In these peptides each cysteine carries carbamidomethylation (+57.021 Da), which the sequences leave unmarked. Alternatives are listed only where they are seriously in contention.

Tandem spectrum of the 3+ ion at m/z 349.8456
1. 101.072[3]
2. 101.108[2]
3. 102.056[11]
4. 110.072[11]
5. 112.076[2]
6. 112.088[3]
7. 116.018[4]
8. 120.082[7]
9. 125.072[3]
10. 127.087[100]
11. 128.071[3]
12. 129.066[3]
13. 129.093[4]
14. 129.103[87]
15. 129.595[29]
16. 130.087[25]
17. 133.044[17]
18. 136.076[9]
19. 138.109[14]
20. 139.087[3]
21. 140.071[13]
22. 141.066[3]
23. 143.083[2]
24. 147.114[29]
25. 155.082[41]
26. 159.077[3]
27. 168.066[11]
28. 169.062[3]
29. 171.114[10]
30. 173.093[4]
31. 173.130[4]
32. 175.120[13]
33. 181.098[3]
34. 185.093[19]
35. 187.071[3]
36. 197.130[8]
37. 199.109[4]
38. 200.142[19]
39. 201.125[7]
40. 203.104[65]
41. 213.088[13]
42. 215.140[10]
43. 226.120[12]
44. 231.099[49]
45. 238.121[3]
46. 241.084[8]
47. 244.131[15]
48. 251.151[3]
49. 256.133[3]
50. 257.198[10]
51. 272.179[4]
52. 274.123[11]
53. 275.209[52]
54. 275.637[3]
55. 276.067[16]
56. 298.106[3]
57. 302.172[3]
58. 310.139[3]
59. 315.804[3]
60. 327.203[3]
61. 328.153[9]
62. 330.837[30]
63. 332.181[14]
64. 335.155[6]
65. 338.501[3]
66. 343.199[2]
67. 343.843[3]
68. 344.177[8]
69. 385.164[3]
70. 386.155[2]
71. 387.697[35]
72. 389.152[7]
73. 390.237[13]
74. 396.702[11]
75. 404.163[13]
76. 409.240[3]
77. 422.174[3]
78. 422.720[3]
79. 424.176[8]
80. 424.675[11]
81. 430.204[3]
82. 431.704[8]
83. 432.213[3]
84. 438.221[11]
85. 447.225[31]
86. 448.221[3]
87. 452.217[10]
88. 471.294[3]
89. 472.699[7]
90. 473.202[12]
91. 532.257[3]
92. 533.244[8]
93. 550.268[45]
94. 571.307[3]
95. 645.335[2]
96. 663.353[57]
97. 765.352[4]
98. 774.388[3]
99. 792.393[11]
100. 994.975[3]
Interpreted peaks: 101.108: imm(K) | 102.056: imm(E) | 127.087: a2 | 129.103: y1-H2O | 129.595: y2-NH3^2 | 130.087: y1-NH3 | 133.044: imm(C(cam)) | 138.109: y2^2 | 147.114: y1 | 155.082: b2 | 171.114: internal PT-CO | 181.098: internal PT-H2O | 199.109: internal PT | 203.104: internal TE-CO | 213.088: internal TE-H2O | 231.099: internal TE | 238.121: b3-H2O | 244.131: internal DK | 256.133: b3 | 257.198: y2-H2O | 274.123: internal IC | 275.209: y2 | 275.637: y4^2 | 276.067: internal CD | 310.139: internal PTE-H2O | 328.153: internal PTE | 330.837: y8^3 | 332.181: y5^2 | 343.843: parent-H2O^3 | 387.697: y6-H2O^2 | 389.152: internal ICD | 390.237: y3 | 396.702: y6^2 | 404.163: internal CDK | 438.221: y7-H2O^2 | 447.225: y7^2 | 532.257: y4-H2O | 533.244: y4-NH3 | 550.268: y4 | 663.353: y5 | 774.388: y6-H2O | 792.393: y6
Putative peptide: GPTEICDKK [99%]
Modified residues: only the fixed ones
Explained intensity: 74%
Protein match: UPF0729 protein C18orf32 (C18orf32, Q8TCD1)
Organism: Homo sapiens

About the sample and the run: The sample derives from Homo sapiens. Sample conditions: method: Q Exactive, LC-MS/MS. Digestion was done with trypsin. The fragments were produced by HCD.